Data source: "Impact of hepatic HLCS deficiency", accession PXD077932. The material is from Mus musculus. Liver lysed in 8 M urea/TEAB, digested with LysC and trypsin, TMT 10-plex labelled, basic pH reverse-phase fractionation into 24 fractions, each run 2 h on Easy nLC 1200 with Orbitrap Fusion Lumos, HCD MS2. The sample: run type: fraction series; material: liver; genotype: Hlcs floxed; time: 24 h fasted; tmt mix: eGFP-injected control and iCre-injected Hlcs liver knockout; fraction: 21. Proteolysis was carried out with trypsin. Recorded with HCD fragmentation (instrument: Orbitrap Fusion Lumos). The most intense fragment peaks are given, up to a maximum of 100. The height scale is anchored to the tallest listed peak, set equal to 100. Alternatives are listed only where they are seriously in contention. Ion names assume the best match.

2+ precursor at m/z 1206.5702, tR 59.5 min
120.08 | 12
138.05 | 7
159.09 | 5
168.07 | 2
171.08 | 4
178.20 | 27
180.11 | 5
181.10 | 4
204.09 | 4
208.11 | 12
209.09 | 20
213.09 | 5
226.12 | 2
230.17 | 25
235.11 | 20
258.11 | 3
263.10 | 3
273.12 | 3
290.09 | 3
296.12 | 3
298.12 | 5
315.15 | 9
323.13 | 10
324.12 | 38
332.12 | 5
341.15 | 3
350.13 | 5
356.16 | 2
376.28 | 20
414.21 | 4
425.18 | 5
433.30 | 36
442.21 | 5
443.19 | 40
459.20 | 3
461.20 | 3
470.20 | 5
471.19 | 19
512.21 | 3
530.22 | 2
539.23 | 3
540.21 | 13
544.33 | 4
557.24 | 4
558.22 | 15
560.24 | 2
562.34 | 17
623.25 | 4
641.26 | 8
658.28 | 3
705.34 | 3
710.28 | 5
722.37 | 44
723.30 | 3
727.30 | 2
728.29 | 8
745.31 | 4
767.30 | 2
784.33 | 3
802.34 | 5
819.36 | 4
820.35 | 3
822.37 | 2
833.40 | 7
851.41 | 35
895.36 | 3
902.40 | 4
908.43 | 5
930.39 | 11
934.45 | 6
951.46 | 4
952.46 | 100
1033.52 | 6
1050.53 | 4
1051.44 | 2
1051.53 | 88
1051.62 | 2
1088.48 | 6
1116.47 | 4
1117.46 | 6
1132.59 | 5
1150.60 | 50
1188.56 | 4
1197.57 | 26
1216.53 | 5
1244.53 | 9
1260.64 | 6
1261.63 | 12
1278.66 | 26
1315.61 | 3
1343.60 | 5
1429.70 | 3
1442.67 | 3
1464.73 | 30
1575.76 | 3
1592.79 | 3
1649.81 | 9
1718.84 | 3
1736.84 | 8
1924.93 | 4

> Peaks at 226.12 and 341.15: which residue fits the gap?
They sit 115.03 apart, and that matches aspartate (D) (residue mass 115.03).

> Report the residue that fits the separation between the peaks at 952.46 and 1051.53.
Peak-to-peak difference 99.07; matches valine (V), residue mass 99.07.

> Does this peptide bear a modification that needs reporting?
Yes, the peptide is modified: carbamidomethylation on C16 and a TMT 6/10/11-plex tag on K19.

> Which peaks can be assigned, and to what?
  376.28 y1
  433.30 y2
  562.34 y3
  722.37 y4
  851.41 y5
  952.46 y6
  1051.53 y7
  1150.60 y8
  1278.66 y9
  1464.73 y10
  1592.79 y11
  1649.81 y12
  1736.84 y13
  1924.93 y15
  226.12 b2
  341.15 b3
  820.35 b8
  544.33 y3-H2O
  705.34 y4-NH3
  833.40 y5-H2O
  934.45 y6-H2O
  1033.52 y7-H2O
  1132.59 y8-H2O
  1260.64 y9-H2O
  1261.63 y9-NH3
  1575.76 y11-NH3
  1718.84 y13-H2O
  208.11 b2-H2O
  209.09 b2-NH3
  323.13 b3-H2O
  324.12 b3-NH3
  470.20 b4-H2O
  471.19 b4-NH3
  557.24 b5-H2O
  558.22 b5-NH3
  658.28 b6-H2O
  745.31 b7-H2O
  802.34 b8-H2O
  930.39 b9-H2O
  1116.47 b10-H2O
  1117.46 b10-NH3
  1244.53 b11-H2O
  1343.60 b12-H2O
  1442.67 b13-H2O
  1197.57 precursor-H2O++
  213.09 internal-PD
  235.11 internal-FS
  263.10 internal-DF
  273.12 internal-SGQ
  315.15 internal-QW
  332.12 internal-DFS-H2O
  350.13 internal-DFS
  414.21 internal-WQV
  459.20 internal-SGQW
  120.08 F immonium
  159.09 W immonium
  230.17 intact tag

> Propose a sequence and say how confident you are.
QPDFSTSGQWQVVTEC(cam)EGK(tmt)
Certainty: near certain
Lower-ranked matches: nothing close

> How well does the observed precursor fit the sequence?
The expected m/z is 1206.5706, making the error -0.3 ppm.

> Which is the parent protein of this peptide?
Flavin-containing monooxygenase 5 (Fmo5, P97872), residues 117 to 135.

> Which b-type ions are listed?
b2, b3 and b8.